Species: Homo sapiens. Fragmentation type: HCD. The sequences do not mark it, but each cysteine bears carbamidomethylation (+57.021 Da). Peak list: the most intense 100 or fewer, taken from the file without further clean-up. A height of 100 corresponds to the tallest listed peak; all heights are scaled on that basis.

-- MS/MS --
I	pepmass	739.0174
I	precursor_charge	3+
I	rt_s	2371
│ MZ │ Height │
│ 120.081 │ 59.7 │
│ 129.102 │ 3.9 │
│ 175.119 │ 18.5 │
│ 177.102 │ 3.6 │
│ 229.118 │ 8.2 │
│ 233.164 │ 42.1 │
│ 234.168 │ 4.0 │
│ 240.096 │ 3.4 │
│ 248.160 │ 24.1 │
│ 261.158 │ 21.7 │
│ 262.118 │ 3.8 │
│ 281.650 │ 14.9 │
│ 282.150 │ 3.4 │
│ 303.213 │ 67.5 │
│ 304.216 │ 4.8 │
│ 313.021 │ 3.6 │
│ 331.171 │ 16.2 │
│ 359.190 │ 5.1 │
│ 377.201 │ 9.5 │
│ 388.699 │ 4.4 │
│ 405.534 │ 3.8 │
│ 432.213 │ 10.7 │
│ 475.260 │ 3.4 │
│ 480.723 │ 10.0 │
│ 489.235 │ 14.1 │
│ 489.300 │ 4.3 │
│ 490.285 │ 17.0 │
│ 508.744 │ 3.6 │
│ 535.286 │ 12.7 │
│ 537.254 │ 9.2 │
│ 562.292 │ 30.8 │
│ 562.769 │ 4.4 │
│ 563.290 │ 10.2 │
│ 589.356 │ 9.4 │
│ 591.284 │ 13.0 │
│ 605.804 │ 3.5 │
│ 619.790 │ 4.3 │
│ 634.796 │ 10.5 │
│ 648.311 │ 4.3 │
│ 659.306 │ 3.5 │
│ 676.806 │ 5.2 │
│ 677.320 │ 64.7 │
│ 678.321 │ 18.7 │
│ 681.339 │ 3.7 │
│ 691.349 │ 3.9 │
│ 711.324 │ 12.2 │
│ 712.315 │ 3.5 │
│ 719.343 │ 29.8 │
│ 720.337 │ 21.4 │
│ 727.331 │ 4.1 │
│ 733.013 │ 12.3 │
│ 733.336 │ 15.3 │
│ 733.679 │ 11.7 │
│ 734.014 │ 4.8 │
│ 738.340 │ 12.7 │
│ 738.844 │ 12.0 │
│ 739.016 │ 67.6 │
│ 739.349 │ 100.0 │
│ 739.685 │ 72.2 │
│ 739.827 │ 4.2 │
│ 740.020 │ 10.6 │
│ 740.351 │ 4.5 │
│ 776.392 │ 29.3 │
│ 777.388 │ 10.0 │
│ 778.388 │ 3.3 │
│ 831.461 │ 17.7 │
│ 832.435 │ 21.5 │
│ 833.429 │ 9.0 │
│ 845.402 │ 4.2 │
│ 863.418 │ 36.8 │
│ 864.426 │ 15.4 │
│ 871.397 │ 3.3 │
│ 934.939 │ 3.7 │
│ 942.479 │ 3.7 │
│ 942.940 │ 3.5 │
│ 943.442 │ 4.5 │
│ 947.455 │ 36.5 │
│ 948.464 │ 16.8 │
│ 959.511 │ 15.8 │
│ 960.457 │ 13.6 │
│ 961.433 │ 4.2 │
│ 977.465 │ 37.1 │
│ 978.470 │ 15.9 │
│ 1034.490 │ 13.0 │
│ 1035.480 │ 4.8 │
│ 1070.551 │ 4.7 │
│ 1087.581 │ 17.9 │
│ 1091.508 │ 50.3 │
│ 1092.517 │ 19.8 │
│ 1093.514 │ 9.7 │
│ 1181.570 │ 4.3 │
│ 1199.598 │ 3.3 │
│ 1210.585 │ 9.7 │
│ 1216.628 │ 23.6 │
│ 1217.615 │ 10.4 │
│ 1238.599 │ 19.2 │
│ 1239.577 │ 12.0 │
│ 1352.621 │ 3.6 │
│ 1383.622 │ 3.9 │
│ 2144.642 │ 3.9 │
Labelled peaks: [(175.119, "y1"), (303.213, "y2"), (475.260, "y4"), (562.292, "y5"), (281.650, "y5 2+"), (677.320, "y6"), (776.392, "y7"), (388.699, "y7 2+"), (863.418, "y8"), (432.213, "y8 2+"), (977.465, "y9"), (489.235, "y9 2+"), (562.769, "y10 2+"), (634.796, "y12 2+"), (1383.622, "y13"), (942.940, "y18 2+"), (331.171, "b3"), (591.284, "b5"), (648.311, "b6"), (719.343, "b7"), (832.435, "b8"), (947.455, "b9"), (1034.490, "b10"), (1091.508, "b11"), (619.790, "b12 2+"), (1352.621, "b13"), (676.806, "b13 2+"), (720.337, "b14 2+"), (659.306, "y6-H2O"), (845.402, "y8-H2O"), (480.723, "y9-NH3 2+"), (508.744, "b10-H2O 2+"), (537.254, "b11-H2O 2+"), (711.324, "b14-H2O 2+"), (563.290, "a5"), (691.349, "a7"), (733.013, "p-H2O 3+"), (733.336, "p-NH3 3+"), (739.016, "p 3+"), (229.118, "LD internal"), (262.118, "FN internal"), (120.081, "imm(F)"), (282.150, "y5 2+ M+1"), (304.216, "y2 M+1"), (678.321, "y6 M+1"), (739.349, "p 3+ M+1"), (739.685, "p 3+ M+2"), (740.020, "p 3+ M+3"), (777.388, "y7 M+1"), (778.388, "y7 M+2"), (864.426, "y8 M+1"), (943.442, "y18 2+ M+1"), (948.464, "b9 M+1"), (978.470, "y9 M+1"), (1092.517, "b11 M+1"), (1093.514, "b11 M+2")]
Top hit: SSRPYGALDSGFNSVDSGDKR
Confidence: 99%
Modifications: none; Molecular formula: C92H143N29O35; Calculated monoisotopic mass: 2214.0301 Da; Precursor error: +0.1 ppm; Share of listed intensity explained: 73%; Protein match: DISP complex protein LRCH3 (LRCH3, Q96II8); Location: 302-322; Residues whose order the peaks leave open: S1-R3, P4-Y5, G18-D19